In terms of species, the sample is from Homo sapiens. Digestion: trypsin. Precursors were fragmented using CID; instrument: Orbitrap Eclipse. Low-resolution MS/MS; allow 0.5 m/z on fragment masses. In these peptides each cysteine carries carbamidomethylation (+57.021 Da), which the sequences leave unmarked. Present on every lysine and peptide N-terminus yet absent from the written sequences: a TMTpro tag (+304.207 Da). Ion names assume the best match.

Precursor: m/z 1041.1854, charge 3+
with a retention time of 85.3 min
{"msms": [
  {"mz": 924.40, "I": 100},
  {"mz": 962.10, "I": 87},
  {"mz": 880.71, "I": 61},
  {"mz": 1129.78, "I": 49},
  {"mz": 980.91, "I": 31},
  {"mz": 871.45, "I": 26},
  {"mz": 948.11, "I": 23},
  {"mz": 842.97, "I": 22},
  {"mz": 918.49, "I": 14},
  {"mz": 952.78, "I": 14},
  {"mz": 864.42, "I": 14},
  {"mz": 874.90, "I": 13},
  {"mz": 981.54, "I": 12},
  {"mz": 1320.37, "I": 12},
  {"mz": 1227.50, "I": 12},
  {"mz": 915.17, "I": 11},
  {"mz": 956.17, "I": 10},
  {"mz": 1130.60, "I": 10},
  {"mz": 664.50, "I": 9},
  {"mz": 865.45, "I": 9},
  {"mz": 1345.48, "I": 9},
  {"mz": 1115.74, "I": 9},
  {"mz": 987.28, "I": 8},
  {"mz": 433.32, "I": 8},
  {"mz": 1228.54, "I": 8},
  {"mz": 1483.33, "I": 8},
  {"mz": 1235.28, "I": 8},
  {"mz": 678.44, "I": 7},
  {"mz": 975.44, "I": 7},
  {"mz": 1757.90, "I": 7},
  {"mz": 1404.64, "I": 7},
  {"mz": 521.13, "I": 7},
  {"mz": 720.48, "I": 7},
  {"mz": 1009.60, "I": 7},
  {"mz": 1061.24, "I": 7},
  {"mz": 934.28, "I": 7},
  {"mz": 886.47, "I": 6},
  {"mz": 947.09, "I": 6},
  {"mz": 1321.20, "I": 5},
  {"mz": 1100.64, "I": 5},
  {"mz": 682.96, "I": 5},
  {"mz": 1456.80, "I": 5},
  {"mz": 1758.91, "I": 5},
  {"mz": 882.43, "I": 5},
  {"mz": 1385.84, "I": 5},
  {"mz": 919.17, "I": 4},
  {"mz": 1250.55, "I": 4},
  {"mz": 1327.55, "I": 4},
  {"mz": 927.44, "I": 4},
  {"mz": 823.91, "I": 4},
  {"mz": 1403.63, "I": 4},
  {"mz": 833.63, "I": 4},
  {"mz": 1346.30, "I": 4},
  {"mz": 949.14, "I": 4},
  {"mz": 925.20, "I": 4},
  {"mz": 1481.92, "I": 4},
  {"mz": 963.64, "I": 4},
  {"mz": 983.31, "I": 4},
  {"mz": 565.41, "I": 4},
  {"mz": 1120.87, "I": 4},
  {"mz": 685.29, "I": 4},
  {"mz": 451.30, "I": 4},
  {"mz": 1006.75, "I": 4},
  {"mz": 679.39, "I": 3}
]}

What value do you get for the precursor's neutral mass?
Neutral mass = 3 × (m/z − 1.00728) = 3120.534 Da.

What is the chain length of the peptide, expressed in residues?
Length: 24 residues.

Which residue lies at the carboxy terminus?
That is tyrosine (Y).

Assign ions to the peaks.
864.42 (y8), 1227.50 (y11 +PEH), 682.96 (y12^2+ +H), 833.63 (y14^2+ +WD), 1345.48 (y23^2+), 433.32 (b1 +Q), 886.47 (b5), 1100.64 (b7 +TI), 664.50 (b9^2+ +NL), 1456.80 (b10 +E), 1757.90 (b12 +WD), 948.11 (b13^2+ +H), 1061.24 (b15^2+ +PE), 1129.78 (b16^2+ +H), 1235.28 (b18^2+ +PN), 842.97 (b19^3+ +G), 1320.37 (b20^2+ +I), 880.71 (b20^3+), 1385.84 (b21^2+ +M), 924.40 (b21^3+), 962.10 (b22^3+ +I), 980.91 (b23^3+ +G), 865.45 (y8 M+1), 1228.54 (y11 M+1), 1758.91 (b12 M+1)

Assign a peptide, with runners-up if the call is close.
QPNLETINLEWDHPEHPNGIMIGY
Estimated confidence: confident

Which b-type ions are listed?
b1, b5, b7, b9, b10, b12, b13, b15, b16, b18, b19, b20, b21, b22 and b23.

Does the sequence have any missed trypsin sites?
None.

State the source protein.
Neurofascin (NFASC, O94856), residues 942 to 965.